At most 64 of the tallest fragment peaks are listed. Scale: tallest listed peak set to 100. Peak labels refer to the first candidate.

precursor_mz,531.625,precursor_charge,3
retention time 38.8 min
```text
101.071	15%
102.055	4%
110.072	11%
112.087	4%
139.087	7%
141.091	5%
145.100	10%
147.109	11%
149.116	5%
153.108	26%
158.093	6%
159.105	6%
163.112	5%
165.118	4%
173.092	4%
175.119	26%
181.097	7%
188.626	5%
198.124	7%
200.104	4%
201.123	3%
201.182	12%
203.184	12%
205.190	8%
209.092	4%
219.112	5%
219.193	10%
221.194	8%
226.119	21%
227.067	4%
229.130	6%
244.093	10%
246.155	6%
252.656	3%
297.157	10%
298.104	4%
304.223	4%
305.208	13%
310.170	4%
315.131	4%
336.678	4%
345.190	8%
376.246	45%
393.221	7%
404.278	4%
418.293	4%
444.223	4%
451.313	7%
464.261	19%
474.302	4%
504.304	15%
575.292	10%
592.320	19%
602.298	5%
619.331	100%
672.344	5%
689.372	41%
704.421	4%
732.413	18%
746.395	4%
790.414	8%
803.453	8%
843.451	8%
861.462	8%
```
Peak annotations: 175.119 [y1]; 246.155 [y2]; 393.221 [y3]; 464.261 [y4]; 592.320 [y5]; 689.372 [y6]; 345.190 [y6++]; 790.414 [y7]; 861.462 [y8]; 376.246 [b1]; 504.304 [b2]; 619.331 [b3]; 732.413 [b4]; 803.453 [b5]; 158.093 [y1-NH3]; 229.130 [y2-NH3]; 575.292 [y5-NH3]; 672.344 [y6-NH3]; 336.678 [y6-NH3++]; 843.451 [y8-H2O]; 602.298 [b3-NH3]; 704.421 [a4]; 173.092 [internal-AT]; 198.124 [internal-PQ-CO]; 200.104 [internal-QA]; 219.112 [internal-AF]; 226.119 [internal-PQ]; 244.093 [internal-QD]; 297.157 [internal-PQA]; 444.223 [internal-PQAF]; 101.071 [Q immonium]; 112.087 [R-NH3 immonium]
Suggested sequence: (+304.21)-AQDLATPQAFAR
Estimated confidence: 99%
Elemental formula: C63[13C]7H113N20[15N]O21
Calculated mass: 1591.8625 Da
Explained intensity: 68%
Bonds covered: 11 of 11
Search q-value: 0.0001
Source protein: NAD-dependent protein deacylase sirtuin-5, mitochondrial (SIRT5, G1DFS3)
Location: 82-93
Measured neutral mass: 1591.853 Da

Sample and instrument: The specimen is from Capra hircus. Sample details: strain: Anhui white goat; material: ovary; itraq mix: prepubertal and pubertal ovaries. The digest was prepared with trypsin. Analysis was carried out on Q Exactive HF.